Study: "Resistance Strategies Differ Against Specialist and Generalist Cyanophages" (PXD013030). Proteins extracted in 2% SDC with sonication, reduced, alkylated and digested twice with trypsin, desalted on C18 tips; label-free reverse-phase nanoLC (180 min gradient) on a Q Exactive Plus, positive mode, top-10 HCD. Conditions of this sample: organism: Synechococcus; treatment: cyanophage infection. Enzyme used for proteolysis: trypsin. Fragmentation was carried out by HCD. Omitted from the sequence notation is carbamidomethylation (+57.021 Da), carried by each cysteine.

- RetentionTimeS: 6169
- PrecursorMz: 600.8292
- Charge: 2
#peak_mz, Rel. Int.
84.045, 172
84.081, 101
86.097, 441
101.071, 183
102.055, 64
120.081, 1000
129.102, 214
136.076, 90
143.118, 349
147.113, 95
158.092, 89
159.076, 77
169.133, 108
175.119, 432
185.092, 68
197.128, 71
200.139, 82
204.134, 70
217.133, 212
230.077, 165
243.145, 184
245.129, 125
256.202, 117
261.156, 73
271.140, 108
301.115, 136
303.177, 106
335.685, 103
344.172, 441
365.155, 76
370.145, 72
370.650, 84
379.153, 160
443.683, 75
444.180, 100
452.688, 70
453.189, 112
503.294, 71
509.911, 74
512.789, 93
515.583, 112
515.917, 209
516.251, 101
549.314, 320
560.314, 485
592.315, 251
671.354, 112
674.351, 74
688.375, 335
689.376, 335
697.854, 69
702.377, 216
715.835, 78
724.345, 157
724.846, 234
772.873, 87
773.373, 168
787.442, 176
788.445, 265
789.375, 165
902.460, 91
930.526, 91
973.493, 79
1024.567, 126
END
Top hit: RVAEAWLAER
Estimated confidence: low
Observed mass: 1199.644 Da
Identified fragments:
* 175.119 = y1
* 674.351 = y5
* 158.092 = y1-NH3
* 592.315 = precursor-NH3²⁺
* 84.045 = imm(E-H2O)
* 86.097 = imm(L/I)
* 102.055 = imm(E)